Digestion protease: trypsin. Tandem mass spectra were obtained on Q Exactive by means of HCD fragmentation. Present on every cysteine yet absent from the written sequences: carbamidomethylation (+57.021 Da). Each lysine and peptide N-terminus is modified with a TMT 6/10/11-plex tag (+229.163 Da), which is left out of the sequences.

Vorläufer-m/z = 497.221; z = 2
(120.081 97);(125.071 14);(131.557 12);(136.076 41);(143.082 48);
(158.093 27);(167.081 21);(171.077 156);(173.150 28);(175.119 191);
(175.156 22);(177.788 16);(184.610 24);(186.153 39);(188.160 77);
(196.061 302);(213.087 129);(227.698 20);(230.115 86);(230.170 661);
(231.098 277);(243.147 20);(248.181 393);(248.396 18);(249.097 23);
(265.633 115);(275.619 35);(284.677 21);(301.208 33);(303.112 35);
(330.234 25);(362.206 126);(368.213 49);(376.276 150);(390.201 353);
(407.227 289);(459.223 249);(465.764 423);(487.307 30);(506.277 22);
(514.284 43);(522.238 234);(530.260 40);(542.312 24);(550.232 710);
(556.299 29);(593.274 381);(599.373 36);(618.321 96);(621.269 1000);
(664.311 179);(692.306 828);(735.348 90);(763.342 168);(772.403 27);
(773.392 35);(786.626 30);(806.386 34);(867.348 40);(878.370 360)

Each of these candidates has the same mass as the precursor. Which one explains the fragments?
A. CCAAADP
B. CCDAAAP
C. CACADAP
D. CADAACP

A

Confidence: confident
What each peak is:
internal AA	143.082
y_2-H2O	213.087
tag ion	230.170
y_2	231.098
internal CAA	303.112
a_1	362.206
b_1	390.201
a_2	522.238
b_2	550.232
a_3	593.274
b_3	621.269
a_4	664.311
b_4	692.306
a_5	735.348
b_5	763.342
b_6	878.370